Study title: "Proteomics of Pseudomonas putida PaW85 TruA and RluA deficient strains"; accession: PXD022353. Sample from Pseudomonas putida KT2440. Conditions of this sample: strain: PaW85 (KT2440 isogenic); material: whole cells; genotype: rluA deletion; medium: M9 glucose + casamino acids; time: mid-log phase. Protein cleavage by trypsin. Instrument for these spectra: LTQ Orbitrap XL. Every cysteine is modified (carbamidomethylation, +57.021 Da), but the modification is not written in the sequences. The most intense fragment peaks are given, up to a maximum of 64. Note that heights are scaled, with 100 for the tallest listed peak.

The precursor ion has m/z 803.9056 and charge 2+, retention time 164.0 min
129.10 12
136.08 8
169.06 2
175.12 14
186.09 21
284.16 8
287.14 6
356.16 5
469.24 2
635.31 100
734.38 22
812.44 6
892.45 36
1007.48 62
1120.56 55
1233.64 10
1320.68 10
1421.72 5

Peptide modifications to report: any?
No, there is none to report.

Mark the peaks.
169.06 [b2-NH3], 175.12 [y1], 186.09 [b2], 284.16 [internal-VPS], 287.14 [b3], 356.16 [b4-H2O], 469.24 [b5-H2O], 635.31 [y5], 734.38 [y6], 892.45 [y8], 1007.48 [y9], 1120.56 [y10], 1233.64 [y11], 1320.68 [y12], 1421.72 [y13]

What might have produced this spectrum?
GQTSLLDSAVPSFER
Reliability: 99%

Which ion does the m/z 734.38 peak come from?
m/z 734.38 is y6: the last 6 residues (VPSFER), charge 1+.

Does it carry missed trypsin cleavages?
Zero.

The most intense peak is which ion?
m/z 635.31 is y5: the last 5 residues (PSFER), charge 1+.